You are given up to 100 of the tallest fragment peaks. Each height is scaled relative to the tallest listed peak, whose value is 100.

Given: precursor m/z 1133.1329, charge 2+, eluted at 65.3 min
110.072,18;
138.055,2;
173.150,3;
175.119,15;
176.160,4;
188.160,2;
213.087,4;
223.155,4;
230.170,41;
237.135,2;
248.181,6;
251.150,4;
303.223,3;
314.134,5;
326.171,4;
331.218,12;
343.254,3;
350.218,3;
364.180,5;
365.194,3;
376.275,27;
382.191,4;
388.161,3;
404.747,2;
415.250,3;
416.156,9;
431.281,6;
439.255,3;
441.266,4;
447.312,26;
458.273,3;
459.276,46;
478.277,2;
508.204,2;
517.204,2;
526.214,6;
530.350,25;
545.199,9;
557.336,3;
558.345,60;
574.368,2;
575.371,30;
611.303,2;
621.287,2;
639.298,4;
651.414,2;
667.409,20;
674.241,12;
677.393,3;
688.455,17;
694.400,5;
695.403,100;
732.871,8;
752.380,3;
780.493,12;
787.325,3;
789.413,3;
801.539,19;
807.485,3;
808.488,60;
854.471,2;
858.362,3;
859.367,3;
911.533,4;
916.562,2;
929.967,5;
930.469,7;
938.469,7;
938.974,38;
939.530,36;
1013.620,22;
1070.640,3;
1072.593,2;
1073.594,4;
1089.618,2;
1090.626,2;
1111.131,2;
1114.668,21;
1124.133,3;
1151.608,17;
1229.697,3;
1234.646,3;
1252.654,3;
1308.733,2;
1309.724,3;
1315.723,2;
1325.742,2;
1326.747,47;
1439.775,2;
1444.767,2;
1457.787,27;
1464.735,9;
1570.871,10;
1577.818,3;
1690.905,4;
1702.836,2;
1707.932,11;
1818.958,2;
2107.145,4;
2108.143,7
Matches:
  (tmt)-TQVHIMPDTPDIIQAK(tmt): secure, 99%
Monoisotopic mass: 2264.2604 Da
Precursor error: -4.1 ppm
Protein's organism: Equus caballus
Fragment annotation: 376.275 y1, 447.312 y2, 575.371 y3, 688.455 y4, 801.539 y5, 916.562 y6, 1013.620 y7, 1114.668 y8, 1229.697 y9, 1326.747 y10, 1457.787 y11, 1570.871 y12, 1707.932 y13, 854.471 y13²⁺, 331.218 b1, 459.276 b2, 558.345 b3, 695.403 b4, 808.488 b5, 939.530 b6, 1151.608 b8, 1252.654 b9, 1464.735 b11, 732.871 b11²⁺, 1577.818 b12, 789.413 b12²⁺, 1690.905 b13, 1818.958 b14, 1308.733 y10-H2O, 1309.724 y10-NH3, 1439.775 y11-H2O, 441.266 b2-H2O, 677.393 b4-H2O, 1234.646 b9-H2O, 303.223 a1, 431.281 a2, 530.350 a3, 667.409 a4, 780.493 a5, 911.533 a6, 1124.133 p-H2O²⁺, 213.087 PD internal, 223.155 HI-CO internal, 237.135 VH internal, 251.150 HI internal, 314.134 PDT internal, 326.171 PDI internal, 350.218 VHI internal, 365.194 QVH internal, 382.191 HIM internal, 439.255 PDII internal, 478.277 QVHI internal, 526.214 PDTPD internal, 639.298 PDTPDI internal, 110.072 imm. H, 230.170 tag ion

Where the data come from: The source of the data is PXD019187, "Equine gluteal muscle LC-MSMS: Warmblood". The sample was sourced from Equus caballus. Conditions of this sample: strain: Warmblood; material: gluteus medius muscle; mixed groups: myofibrillar myopathy and control horses in one TMT10 set; extract: RIPA buffer protein extract, tryptic peptides. The digestion used trypsin. Data acquired on Q Exactive HF.